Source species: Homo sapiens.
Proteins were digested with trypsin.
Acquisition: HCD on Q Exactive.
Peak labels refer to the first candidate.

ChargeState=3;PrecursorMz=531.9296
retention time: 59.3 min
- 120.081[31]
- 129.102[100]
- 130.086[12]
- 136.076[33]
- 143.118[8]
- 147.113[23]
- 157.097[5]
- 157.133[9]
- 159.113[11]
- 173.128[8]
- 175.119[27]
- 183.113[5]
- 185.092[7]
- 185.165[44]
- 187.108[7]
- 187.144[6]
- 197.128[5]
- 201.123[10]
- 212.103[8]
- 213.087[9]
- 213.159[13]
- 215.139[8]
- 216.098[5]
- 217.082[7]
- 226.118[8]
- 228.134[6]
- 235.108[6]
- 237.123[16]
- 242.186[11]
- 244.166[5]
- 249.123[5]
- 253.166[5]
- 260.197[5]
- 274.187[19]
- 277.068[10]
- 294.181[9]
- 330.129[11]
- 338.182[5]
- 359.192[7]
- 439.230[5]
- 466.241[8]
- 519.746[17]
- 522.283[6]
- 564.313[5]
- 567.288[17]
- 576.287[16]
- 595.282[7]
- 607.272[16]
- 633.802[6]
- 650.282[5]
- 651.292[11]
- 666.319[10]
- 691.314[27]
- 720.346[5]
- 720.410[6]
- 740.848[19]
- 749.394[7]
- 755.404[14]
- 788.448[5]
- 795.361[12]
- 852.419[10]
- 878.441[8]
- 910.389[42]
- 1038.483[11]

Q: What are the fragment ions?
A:
immonium Y 136.076
y1 175.119
a2 185.165
b2 213.159
internal VDD 330.129
y2 338.182
y3 466.241
y8^2+ 519.746
y9-H2O^2+ 567.288
y9^2+ 576.287
y4 595.282
y10^2+ 633.802
y5 666.319
y11^2+ 691.314
y12^2+ 740.848
y6 795.361
y7 910.389
y8 1038.483

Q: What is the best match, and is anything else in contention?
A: IVDDLKDEAEQYR 0.99

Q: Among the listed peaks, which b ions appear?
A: b2.